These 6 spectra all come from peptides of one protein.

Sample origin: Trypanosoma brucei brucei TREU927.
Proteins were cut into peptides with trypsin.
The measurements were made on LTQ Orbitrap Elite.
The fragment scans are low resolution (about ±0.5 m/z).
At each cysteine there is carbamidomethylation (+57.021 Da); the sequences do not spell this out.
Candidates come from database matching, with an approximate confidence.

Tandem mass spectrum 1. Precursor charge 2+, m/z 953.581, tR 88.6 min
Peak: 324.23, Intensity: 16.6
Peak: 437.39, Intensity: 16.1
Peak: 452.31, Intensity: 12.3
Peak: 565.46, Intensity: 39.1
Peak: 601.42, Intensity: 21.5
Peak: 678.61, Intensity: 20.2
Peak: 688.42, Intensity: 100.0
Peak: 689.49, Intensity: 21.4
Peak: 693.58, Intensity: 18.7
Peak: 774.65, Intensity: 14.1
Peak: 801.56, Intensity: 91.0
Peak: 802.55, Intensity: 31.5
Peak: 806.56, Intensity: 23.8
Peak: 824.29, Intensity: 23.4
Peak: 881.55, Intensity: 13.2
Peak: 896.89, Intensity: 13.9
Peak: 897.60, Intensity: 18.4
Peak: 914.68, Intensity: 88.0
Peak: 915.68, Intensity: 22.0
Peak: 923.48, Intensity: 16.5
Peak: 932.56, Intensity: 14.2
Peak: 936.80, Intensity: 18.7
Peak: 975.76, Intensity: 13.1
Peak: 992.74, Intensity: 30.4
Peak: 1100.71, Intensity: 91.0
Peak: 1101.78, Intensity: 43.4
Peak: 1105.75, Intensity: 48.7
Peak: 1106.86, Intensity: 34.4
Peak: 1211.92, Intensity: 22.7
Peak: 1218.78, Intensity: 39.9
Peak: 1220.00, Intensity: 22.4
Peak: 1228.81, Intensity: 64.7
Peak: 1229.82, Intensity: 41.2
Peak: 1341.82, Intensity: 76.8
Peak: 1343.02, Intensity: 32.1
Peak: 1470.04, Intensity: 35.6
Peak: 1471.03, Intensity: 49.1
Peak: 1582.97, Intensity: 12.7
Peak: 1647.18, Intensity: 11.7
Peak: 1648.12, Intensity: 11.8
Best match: LPLLQLQWLLSNQVLK - very strong
Peak assignments:
601.42,y5
688.42,y6
801.56,y7
914.68,y8
1100.71,y9
1228.81,y10
1341.82,y11
1470.04,y12
1582.97,y13
324.23,b3
437.39,b4
565.46,b5
678.61,b6
806.56,b7
992.74,b8
1105.75,b9
1218.78,b10
1647.18,b14
975.76,b8-NH3
689.49,y6 isotope
802.55,y7 isotope
915.68,y8 isotope
1101.78,y9 isotope
1106.86,b9 isotope
1229.82,y10 isotope
1343.02,y11 isotope
1648.12,b14 isotope

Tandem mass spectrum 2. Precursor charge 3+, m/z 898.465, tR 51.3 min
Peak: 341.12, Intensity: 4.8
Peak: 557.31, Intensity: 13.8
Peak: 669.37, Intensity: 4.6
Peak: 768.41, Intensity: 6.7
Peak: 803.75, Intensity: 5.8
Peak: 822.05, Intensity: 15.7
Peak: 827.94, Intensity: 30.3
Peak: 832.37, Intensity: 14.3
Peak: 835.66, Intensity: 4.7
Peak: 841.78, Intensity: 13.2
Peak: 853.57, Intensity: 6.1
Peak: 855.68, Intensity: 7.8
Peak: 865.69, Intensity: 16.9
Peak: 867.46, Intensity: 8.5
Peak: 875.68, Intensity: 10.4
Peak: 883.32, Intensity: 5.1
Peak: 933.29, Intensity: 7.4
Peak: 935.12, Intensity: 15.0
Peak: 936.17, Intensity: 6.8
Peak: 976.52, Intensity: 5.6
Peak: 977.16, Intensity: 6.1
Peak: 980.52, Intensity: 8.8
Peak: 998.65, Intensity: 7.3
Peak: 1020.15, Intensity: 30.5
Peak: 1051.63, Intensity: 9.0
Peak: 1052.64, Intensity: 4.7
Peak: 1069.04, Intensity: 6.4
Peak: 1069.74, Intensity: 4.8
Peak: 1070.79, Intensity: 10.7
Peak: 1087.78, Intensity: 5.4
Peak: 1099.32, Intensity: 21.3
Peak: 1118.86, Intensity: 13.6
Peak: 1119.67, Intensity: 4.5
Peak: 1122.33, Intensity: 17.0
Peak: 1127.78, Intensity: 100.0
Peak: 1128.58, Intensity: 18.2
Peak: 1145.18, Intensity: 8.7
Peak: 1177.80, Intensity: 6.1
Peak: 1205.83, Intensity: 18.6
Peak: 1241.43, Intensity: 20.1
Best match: LVAGVGGTSSDINMQQHQLTVPWVR - very strong
Peak assignments:
557.31,y4
998.65,y8
875.68,y14++
933.29,y15++
976.52,y16++
1020.15,y17++
1070.79,y18++
1099.32,y19++
1127.78,y20++
1205.83,y22++
1241.43,y23++
827.94,y23+++
341.12,b4
1069.04,b21++
853.57,y7-NH3
980.52,y8-H2O

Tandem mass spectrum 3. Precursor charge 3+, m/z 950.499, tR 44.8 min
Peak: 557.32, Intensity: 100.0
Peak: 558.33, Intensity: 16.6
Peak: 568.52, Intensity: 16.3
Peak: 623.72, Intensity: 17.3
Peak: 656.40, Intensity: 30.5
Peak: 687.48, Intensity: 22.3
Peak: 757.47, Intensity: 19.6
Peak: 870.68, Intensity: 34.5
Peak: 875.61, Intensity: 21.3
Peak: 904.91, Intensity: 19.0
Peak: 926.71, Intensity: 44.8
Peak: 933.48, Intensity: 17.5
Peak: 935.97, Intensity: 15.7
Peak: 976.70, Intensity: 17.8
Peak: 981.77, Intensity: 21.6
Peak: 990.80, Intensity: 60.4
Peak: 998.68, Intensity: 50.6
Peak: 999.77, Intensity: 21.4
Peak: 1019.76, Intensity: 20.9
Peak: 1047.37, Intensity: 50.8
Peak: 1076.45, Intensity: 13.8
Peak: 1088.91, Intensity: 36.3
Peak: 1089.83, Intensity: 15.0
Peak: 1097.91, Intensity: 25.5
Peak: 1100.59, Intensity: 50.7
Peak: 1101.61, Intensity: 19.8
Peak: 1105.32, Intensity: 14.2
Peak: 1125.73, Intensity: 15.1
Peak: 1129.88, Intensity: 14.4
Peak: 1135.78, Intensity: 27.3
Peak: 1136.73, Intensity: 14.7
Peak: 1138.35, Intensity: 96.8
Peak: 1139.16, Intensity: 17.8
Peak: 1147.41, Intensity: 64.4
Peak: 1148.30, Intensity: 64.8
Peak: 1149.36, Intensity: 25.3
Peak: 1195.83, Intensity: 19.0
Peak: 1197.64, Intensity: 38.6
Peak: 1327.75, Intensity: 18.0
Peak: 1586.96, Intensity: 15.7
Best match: RLVAGVGGTSSDINMQQHQLTVPWVR - very strong
Peak assignments:
557.32,y4
656.40,y5
757.47,y6
870.68,y7
998.68,y8
1135.78,y9
875.61,y14++
933.48,y15++
976.70,y16++
1100.59,b12
1327.75,b14
1586.96,b16
926.71,b18++
990.80,b19++
1047.37,b20++
1097.91,b21++
1147.41,b22++
1195.83,b23++
1138.35,b22-H2O++
568.52,y9++ or a6
558.33,y4 isotope
999.77,y8 isotope
1101.61,b12 isotope
1136.73,y9 isotope

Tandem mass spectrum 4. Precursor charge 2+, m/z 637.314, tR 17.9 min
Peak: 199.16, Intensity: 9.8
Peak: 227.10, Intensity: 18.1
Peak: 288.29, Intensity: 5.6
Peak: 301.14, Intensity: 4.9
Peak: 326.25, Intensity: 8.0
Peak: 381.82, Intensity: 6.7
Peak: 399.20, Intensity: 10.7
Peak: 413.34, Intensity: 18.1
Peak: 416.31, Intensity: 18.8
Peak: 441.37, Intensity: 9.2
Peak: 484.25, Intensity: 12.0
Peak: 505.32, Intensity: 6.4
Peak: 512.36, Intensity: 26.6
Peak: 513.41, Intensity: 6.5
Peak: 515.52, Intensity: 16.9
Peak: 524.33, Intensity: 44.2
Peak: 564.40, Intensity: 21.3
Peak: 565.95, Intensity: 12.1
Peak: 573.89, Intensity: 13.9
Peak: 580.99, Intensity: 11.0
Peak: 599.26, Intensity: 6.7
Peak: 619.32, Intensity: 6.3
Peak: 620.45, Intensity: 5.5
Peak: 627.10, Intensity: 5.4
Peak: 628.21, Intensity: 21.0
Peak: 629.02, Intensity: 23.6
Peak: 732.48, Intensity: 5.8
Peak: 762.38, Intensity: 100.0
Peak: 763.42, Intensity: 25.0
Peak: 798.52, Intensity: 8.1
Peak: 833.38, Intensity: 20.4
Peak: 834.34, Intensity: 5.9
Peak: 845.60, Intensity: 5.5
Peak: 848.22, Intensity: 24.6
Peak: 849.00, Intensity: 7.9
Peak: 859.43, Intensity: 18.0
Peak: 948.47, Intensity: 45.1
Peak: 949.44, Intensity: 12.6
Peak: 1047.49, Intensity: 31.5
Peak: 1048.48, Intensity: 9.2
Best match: ILVDAPCSGEGR - very strong
Peak assignments:
505.32,y5
762.38,y7
381.82,y7++
833.38,y8
948.47,y9
1047.49,y10
524.33,y10++
580.99,y11++
227.10,b2
326.25,b3
441.37,b4
512.36,b5
515.52,y10-H2O++
199.16,a2
413.34,a4
628.21,prec-H2O++
513.41,b5 isotope
763.42,y7 isotope
834.34,y8 isotope
949.44,y9 isotope
1048.48,y10 isotope

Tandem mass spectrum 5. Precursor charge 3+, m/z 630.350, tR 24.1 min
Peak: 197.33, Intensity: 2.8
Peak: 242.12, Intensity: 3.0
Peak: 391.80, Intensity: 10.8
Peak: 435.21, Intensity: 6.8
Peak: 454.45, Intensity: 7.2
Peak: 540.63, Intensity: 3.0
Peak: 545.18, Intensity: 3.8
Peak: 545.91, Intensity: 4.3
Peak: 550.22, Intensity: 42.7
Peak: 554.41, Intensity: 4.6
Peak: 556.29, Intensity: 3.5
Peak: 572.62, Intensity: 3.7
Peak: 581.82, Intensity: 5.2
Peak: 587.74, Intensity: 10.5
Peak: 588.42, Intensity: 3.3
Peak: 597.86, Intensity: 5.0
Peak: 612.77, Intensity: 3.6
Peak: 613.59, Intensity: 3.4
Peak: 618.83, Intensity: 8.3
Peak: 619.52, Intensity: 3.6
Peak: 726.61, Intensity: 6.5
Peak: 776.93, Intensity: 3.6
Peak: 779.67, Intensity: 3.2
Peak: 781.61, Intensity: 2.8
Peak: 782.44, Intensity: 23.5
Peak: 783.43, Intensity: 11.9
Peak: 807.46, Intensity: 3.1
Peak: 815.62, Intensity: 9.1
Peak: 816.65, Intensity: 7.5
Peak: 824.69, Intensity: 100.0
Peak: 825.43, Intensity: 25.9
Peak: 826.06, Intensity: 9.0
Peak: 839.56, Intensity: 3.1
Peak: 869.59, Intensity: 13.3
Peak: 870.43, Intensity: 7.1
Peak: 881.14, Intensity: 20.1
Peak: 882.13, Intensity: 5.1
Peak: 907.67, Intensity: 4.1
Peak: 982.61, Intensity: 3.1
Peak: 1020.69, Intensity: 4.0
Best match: KLPVNLNQLSPTNHASR - very strong
Peak assignments:
782.44,y7
391.80,y7++
869.59,y8
435.21,y8++
982.61,y9
726.61,y13++
824.69,y15++
550.22,y15+++
881.14,y16++
587.74,y16+++
242.12,b2
779.67,b7
907.67,b8
454.45,b8++
1020.69,b9
554.41,b10++
815.62,y15-H2O++
783.43,y7 isotope
870.43,y8 isotope

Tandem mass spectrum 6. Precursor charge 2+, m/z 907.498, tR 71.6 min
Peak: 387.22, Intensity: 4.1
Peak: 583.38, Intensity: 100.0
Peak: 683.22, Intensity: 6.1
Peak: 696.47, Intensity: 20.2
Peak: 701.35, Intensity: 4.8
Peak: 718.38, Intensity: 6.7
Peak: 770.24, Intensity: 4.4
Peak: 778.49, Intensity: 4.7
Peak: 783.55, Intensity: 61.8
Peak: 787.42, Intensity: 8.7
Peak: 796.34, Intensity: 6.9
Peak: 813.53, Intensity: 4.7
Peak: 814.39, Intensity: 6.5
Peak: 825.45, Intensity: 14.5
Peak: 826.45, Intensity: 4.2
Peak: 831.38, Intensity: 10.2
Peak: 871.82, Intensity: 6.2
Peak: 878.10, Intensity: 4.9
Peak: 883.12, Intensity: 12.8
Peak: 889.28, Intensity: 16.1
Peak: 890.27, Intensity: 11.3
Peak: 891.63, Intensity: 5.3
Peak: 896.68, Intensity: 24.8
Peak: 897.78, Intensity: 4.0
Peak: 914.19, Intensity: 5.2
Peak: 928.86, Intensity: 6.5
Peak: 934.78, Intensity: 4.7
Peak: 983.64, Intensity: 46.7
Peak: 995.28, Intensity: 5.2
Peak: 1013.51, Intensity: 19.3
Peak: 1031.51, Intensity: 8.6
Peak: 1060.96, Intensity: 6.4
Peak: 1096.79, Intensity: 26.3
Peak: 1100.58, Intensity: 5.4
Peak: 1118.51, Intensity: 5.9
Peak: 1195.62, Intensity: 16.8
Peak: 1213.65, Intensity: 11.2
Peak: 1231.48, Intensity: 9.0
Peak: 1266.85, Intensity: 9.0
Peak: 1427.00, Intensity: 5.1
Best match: SNDACGLLSISIPVIVR - very strong
Peak assignments:
387.22,y3
583.38,y5
696.47,y6
783.55,y7
896.68,y8
983.64,y9
1096.79,y10
1266.85,y12
1427.00,y13
718.38,b7
831.38,b8
1031.51,b10
1118.51,b11
1231.48,b12
701.35,b7-NH3
813.53,b8-H2O
814.39,b8-NH3
1013.51,b10-H2O
1100.58,b11-H2O
1213.65,b12-H2O
897.78,y8 isotope

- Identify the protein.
  SAM-dependent MTase RsmB/NOP-type domain-containing protein (Tb05.3C6.540, Q582C3).

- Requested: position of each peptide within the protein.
  ILVDAPCSGEGR (401-412), KLPVNLNQLSPTNHASR (569-585), LPLLQLQWLLSNQVLK (720-735), RLVAGVGGTSSDINMQQHQLTVPWVR (749-774), LVAGVGGTSSDINMQQHQLTVPWVR (750-774), SNDACGLLSISIPVIVR (807-823).

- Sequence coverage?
  88 of 935 residues (9%).